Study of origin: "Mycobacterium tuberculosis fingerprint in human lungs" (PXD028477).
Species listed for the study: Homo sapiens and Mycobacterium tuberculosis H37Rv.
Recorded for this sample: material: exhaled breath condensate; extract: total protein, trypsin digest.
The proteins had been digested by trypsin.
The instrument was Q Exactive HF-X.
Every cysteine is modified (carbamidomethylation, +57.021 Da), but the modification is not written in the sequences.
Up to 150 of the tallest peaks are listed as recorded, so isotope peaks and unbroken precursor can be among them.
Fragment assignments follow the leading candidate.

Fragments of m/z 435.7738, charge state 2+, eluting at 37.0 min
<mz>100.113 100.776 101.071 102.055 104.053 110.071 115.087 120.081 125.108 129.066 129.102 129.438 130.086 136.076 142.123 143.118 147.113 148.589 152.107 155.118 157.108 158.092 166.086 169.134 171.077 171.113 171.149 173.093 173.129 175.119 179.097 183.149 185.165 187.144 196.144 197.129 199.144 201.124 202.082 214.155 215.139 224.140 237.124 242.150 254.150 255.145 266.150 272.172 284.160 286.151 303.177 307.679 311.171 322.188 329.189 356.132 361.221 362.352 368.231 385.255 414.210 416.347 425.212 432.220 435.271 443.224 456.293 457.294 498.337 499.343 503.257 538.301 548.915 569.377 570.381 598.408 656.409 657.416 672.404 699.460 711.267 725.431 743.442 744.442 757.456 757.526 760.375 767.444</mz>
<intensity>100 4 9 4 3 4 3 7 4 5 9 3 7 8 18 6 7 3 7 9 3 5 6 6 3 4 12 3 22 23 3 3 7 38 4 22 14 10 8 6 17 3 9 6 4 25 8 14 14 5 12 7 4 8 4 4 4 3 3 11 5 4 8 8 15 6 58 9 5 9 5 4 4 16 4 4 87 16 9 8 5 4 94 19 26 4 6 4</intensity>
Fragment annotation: 175.119 y1+ +R; 272.172 y2+ +P; 385.255 y3+ +L; 456.293 y4+ +A; 569.377 y5+ +I; 656.409 y6+ +S; 757.456 y7+ +T; 215.139 b2+ +LT; 157.108 y1-H2O+; 158.092 y1-NH3+; 255.145 y2-NH3+; 368.231 y3-NH3+; 197.129 b2-H2O+; 284.160 b3-H2O+; 187.144 a2+; 457.294 y4+ M+1; 570.381 y5+ M+1; 657.416 y6+ M+1
Proposed sequence: LTSIALPR
Confidence in the match: 99%
Modifications: none | Formula: C39H71N11O11 | Share of listed intensity explained: 38% | Bond coverage: 7 of 7 | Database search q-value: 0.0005 | Protein: Large ribosomal subunit protein uL5 (rplE, P9WH83) | Residues the ladder does not order: none